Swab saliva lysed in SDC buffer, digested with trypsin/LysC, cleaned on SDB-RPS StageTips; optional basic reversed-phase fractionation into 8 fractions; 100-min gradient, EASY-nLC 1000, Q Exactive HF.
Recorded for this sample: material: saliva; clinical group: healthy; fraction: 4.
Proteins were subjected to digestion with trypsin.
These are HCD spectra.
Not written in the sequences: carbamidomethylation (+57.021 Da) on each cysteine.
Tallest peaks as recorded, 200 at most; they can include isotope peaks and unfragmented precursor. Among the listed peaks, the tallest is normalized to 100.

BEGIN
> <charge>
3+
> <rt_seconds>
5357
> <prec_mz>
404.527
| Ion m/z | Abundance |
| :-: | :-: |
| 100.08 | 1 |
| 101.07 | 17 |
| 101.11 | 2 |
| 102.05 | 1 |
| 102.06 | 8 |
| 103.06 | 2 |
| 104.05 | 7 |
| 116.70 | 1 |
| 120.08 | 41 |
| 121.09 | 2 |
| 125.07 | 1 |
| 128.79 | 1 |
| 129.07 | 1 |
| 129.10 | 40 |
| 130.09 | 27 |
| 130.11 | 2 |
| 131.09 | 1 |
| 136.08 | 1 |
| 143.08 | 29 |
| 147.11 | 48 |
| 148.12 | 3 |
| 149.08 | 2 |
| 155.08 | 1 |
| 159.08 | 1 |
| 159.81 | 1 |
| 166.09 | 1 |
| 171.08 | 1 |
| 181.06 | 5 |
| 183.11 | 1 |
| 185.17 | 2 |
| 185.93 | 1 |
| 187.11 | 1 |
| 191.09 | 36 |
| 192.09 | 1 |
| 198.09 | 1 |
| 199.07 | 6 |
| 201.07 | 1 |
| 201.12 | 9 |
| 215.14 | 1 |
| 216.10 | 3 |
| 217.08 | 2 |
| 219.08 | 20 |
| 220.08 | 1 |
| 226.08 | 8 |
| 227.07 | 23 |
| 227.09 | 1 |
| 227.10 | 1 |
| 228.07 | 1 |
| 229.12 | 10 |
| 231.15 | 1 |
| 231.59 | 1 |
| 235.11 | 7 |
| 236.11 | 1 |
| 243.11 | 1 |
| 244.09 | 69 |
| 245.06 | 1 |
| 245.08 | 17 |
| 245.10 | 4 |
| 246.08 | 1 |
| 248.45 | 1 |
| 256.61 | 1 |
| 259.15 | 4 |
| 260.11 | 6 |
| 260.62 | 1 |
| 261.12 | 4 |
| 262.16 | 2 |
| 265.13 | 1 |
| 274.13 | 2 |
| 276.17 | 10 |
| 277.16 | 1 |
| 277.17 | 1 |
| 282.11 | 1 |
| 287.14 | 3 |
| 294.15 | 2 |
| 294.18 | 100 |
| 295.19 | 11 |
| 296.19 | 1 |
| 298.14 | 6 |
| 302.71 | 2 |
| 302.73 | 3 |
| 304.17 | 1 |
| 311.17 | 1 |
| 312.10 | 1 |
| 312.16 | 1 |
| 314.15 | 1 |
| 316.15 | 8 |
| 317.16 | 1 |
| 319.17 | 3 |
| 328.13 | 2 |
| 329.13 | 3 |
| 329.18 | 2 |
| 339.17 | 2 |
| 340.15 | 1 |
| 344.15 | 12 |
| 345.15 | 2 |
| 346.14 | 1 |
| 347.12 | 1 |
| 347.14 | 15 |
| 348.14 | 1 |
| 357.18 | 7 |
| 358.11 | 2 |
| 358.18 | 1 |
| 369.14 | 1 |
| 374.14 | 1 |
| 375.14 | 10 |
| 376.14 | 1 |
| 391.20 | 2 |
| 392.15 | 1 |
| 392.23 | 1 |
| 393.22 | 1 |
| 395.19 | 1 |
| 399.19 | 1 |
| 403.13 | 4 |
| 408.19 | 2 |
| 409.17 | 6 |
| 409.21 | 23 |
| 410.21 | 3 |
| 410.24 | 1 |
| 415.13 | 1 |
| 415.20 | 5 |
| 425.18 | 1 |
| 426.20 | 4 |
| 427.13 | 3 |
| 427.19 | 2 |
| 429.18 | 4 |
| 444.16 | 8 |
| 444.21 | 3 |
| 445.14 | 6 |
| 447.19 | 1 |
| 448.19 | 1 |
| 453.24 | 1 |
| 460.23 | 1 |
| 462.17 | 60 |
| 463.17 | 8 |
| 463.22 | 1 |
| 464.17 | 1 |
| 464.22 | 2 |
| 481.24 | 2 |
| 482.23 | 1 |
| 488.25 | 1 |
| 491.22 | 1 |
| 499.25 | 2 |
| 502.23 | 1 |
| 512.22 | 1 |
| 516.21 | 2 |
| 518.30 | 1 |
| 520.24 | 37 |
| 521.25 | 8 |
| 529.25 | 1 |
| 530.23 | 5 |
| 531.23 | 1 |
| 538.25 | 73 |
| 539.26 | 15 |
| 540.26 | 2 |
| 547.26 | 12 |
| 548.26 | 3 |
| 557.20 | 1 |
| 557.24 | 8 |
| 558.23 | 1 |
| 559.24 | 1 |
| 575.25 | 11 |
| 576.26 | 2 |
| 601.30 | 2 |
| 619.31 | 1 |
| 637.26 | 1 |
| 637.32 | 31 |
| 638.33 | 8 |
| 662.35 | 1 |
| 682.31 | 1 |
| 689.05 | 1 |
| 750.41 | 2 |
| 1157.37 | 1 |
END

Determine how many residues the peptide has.
Length: 10 residues.

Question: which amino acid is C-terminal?
Lysine [K].

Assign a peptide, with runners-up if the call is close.
SMQDLVEDFK (prob. 99%)

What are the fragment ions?
101.07 [Q immonium], 101.11 [K immonium], 102.06 [E immonium], 104.05 [M immonium], 120.08 [F immonium], 121.09 [F immonium isotope], 129.10 [y1-H2O], 130.09 [y1-NH3], 130.11 [y1-H2O isotope], 131.09 [y1-NH3 isotope], 147.11 [y1], 148.12 [y1 isotope], 191.09 [a2], 192.09 [a2 isotope], 201.07 [b2-H2O], 201.12 [int DL-CO], 216.10 [int QD-CO], 217.08 [int ED-CO], 219.08 [b2], 220.08 [b2 isotope], 227.07 [int ED-H2O], 228.07 [int ED-H2O isotope], 229.12 [int DL], 244.09 [int QD], 245.08 [int ED], 245.10 [int QD isotope], 246.08 [int ED isotope], 260.11 [int MQ], 260.62 [y4-H2O 2+], 276.17 [y2-H2O], 277.16 [y2-NH3], 277.17 [y2-H2O isotope], 294.18 [y2], 295.19 [y2 isotope], 296.19 [y2 2nd isotope], 319.17 [y5 2+], 329.13 [b3-H2O], 344.15 [int VED], 345.15 [int VED isotope], 347.14 [b3], 348.14 [b3 isotope], 357.18 [int QDL], 358.18 [int QDL isotope], 374.14 [int EDF-H2O], 375.14 [int MQD], 376.14 [int MQD isotope], 391.20 [y3-H2O], 392.15 [int EDF], 409.21 [y3], 410.21 [y3 isotope], 444.16 [b4-H2O], 445.14 [b4-NH3], 462.17 [b4], 463.17 [b4 isotope], 488.25 [y8-H2O 2+], 491.22 [int VEDF], 520.24 [y4-H2O], 521.25 [y4-H2O isotope], 538.25 [y4], 539.26 [y4 isotope], 540.26 [y4 2nd isotope], 547.26 [a5], 548.26 [a5 isotope], 557.24 [b5-H2O], 575.25 [b5], 576.26 [b5 isotope], 619.31 [y5-H2O], 637.32 [y5], 638.33 [y5 isotope], 750.41 [y6]

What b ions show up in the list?
b2, b3, b4 and b5.